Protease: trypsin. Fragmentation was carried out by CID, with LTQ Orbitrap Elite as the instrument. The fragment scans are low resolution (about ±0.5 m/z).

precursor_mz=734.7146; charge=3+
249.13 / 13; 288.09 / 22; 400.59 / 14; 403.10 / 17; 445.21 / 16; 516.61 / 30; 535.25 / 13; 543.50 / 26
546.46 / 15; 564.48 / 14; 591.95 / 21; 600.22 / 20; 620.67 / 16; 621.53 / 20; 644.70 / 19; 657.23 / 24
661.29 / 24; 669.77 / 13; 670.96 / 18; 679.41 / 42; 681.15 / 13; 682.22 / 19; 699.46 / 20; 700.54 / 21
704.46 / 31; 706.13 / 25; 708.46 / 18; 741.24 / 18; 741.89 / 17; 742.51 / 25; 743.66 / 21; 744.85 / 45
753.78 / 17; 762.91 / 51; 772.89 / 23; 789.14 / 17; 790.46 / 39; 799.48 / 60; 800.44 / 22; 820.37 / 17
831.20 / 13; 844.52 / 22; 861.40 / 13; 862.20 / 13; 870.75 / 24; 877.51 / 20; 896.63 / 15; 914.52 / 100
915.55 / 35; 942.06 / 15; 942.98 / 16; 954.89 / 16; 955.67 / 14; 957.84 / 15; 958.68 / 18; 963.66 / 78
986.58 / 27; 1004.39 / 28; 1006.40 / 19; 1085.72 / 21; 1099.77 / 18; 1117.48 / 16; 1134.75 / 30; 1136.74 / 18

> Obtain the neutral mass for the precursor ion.
(m/z − 1.00728) × 3 = 2201.122 Da.

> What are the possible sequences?
YLSVTDPDLLK(carb)DGPELDIR (very likely)

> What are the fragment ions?
y6 742.51; y7 +G 799.48; y8 +D 914.52; y9 +K(carb) 1085.72; y9 2+ 543.50; y10 2+ +L 600.22; y15 2+ 870.75; y17 2+ +SV 963.66; b5 564.48; b6 +D 679.41; b9-H2O 986.58; a2 249.13; y7 iso1 800.44; y8 iso1 915.55

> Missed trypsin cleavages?
None.

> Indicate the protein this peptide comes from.
Histidine kinase/HSP90-like ATPase domain-containing protein (A0A3B6MP73, Triticum aestivum), residues 295 to 313 (other genes whose proteins hold it: 3).

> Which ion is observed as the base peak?
The ion y8 accounts for m/z 914.52: the last 8 residues (DGPELDIR), charge 1+.

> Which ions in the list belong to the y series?
y6, y7, y8, y9, y10, y15 and y17.